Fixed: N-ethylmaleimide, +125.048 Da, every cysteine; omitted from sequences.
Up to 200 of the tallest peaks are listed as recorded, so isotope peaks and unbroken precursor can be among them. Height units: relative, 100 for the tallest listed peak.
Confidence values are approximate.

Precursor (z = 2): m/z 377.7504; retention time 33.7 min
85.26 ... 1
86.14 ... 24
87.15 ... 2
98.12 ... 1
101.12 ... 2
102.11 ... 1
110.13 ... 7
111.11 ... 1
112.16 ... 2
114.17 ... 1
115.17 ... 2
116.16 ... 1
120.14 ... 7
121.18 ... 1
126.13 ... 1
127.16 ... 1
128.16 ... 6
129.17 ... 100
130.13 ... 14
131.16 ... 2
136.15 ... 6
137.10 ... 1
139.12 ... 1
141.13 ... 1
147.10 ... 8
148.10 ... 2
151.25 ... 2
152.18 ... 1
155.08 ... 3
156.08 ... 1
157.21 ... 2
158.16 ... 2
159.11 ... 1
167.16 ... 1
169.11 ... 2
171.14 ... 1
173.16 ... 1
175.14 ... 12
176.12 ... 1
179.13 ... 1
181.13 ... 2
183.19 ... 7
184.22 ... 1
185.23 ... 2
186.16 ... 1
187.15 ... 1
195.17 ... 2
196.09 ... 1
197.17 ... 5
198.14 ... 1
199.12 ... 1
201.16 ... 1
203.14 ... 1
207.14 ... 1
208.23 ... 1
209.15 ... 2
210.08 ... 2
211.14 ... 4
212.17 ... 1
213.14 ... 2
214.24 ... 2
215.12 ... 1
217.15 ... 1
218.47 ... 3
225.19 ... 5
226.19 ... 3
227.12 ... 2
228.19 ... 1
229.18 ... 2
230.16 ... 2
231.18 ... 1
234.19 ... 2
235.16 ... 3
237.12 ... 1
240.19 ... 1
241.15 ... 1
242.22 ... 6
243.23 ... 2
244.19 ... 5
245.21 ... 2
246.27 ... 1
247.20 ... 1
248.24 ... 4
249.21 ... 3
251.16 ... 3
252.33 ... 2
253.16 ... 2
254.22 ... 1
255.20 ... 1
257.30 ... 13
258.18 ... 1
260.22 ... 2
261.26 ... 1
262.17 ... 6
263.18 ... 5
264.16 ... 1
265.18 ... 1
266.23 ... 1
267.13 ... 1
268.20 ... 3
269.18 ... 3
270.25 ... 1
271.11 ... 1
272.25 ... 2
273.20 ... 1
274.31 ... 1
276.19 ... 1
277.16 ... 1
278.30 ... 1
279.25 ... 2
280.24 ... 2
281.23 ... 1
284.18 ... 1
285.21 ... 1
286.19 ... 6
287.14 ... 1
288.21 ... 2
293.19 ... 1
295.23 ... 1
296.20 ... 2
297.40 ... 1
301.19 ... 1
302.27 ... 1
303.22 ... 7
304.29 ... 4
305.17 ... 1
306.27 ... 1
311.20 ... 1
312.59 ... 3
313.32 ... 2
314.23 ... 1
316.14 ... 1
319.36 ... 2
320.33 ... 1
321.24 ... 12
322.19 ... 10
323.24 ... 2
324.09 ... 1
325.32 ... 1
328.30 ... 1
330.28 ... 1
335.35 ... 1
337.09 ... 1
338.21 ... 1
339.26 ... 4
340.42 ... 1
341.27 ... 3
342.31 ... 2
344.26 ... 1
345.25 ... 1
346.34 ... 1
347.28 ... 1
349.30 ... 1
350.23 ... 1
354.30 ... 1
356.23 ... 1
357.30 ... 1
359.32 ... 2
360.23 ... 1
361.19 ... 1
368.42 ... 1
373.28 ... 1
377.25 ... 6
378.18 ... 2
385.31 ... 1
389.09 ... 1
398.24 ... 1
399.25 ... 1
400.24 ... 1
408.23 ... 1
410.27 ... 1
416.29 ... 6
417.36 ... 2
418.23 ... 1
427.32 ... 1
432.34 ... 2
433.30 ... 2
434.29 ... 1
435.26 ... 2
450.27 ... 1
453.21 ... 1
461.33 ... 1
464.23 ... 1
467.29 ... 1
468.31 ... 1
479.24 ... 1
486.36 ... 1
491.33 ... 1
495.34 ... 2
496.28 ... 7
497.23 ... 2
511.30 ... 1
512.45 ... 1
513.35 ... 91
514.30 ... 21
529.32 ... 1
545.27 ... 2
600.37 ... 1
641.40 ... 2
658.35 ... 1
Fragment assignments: [(147.10, "y1+"), (303.22, "y2+"), (416.29, "y3+"), (513.35, "y4+"), (257.30, "y4++"), (242.22, "b3+"), (339.26, "b4+"), (286.19, "y2-NH3+"), (321.24, "b4-H2O+"), (101.12, "a2+"), (129.17, "b2+ or y1-H2O+"), (86.14, "immonium L/I"), (417.36, "y3+ iso1"), (514.30, "y4+ iso1")]
Peptide call: GAIPLRK
ID confidence: low, 50%
Other possibilities: GAIPIRK, low, 50%
Neutral mass: 753.486 Da

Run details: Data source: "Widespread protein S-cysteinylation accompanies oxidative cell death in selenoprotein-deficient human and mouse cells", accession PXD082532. The study's record names Homo sapiens and Mus musculus. Sample details: extract: in-gel tryptic digest. Protein digestion was performed with trypsin. Fragment spectra were generated by HCD and measured on Orbitrap Fusion Lumos. Fragments were measured at unit resolution, so match them within 0.5 m/z.